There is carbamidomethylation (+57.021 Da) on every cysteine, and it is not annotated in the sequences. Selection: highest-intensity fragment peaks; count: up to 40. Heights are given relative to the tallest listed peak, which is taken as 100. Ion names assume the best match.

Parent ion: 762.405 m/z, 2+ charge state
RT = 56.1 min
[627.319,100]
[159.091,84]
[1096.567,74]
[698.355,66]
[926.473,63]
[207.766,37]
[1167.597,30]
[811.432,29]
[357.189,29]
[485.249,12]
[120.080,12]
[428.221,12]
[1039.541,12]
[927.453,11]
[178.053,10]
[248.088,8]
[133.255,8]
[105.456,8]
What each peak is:
627.32 → y7
698.36 → y8
811.43 → y9
926.47 → y10
1039.54 → y11
1096.57 → y12
1167.60 → y13
357.19 → b3
428.22 → b4
485.25 → b5
159.09 → immonium W
Candidates:
- GLWAGIDIAPGGPSGR, probability 90%
Monoisotopic mass: 1522.7892 Da
Explained intensity: 84%
Bonds covered: 7 of 15
Protein: ornithine aminotransferase (RAM_13640, A0A9R0U821)
Protein positions: 348-363
Species: Amycolatopsis mediterranei
Precursor neutral mass: 1522.795 Da
Order not shown by the fragments: G1-W3, P10-R16

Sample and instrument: Sample source (organism): Amycolatopsis mediterranei S699. Conditions of this sample: material: cells. Protein cleavage by trypsin. Instrument for these spectra: Q Exactive.